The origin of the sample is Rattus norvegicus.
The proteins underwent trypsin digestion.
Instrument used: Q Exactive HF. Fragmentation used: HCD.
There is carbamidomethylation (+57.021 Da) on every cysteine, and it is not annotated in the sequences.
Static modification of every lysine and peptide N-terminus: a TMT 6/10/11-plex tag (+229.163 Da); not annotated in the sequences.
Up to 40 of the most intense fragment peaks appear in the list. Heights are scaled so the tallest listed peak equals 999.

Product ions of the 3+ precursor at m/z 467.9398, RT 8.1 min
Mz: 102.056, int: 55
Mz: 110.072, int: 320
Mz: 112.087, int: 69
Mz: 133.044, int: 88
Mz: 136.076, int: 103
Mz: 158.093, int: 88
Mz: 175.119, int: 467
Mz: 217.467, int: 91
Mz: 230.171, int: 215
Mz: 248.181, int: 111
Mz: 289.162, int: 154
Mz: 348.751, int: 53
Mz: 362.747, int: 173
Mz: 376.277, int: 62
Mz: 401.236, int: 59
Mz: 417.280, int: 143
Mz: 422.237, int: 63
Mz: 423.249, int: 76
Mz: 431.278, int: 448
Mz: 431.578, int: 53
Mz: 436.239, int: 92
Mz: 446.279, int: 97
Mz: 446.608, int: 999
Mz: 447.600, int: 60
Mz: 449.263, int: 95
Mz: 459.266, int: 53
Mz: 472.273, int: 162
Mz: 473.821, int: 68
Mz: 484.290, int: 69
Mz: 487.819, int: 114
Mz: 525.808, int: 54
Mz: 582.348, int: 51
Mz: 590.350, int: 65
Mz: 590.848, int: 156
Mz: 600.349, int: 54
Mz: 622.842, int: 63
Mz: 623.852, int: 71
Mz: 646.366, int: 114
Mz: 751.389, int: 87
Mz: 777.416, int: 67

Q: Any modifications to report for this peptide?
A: Yes, it is modified: oxidation on M5.

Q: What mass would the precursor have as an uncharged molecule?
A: 1400.798 Da, the result of (m/z minus 1.00728) times 3.

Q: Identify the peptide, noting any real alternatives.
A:
1) HKNEM[+15.9949]LR: 95%

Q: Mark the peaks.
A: 175.119 [y1]; 362.747 [b2²⁺]; 484.290 [b4²⁺]; 158.093 [y1-NH3]; 446.608 [parent-CH4SO³⁺]; 102.056 [imm(E)]; 110.072 [imm(H)]; 112.087 [imm(R-NH3)]; 230.171 [tag ion]